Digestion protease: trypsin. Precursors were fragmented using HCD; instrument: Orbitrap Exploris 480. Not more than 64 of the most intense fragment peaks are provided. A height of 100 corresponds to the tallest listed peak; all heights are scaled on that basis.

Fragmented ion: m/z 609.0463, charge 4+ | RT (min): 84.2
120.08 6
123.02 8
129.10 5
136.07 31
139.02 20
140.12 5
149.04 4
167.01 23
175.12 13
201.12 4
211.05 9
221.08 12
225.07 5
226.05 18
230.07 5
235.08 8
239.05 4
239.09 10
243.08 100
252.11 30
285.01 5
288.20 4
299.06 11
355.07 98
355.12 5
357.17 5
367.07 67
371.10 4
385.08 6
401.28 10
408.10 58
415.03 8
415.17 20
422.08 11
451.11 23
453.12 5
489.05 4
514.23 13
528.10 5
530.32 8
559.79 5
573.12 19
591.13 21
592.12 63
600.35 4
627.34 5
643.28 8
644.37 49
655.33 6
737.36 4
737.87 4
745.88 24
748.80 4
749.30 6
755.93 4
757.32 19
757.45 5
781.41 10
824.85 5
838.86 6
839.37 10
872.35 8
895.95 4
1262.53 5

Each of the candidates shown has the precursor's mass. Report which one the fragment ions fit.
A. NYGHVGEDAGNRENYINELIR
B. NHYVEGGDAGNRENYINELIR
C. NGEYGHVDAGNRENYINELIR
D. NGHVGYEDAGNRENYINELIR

Answer: B
b and y ions matched: 11 for A, 15 for B, 11 for C and 11 for D.

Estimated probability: 0.99
Fragment matches:
| m/z | ion |
|---|---|
| 136.07 | imm Y |
| 175.12 | y1 |
| 230.07 | internal-GGD |
| 235.08 | b2-17 |
| 252.11 | b2 |
| 288.20 | y2 |
| 357.17 | internal-INE |
| 401.28 | y3 |
| 415.17 | b3 |
| 514.23 | b4 |
| 530.32 | y4 |
| 627.34 | y5-17 |
| 643.28 | b5 |
| 644.37 | y5 |
| 737.36 | y12-17(2+) |
| 745.88 | y12(2+) |
| 748.80 | b14-17(2+) |
| 749.30 | b14-17(2+) 13C |
| 757.32 | b7 |
| 757.45 | y6 |
| 781.41 | y13(2+) |
| 838.86 | b15(2+) |
| 872.35 | b8 |
| 895.95 | y16(2+) |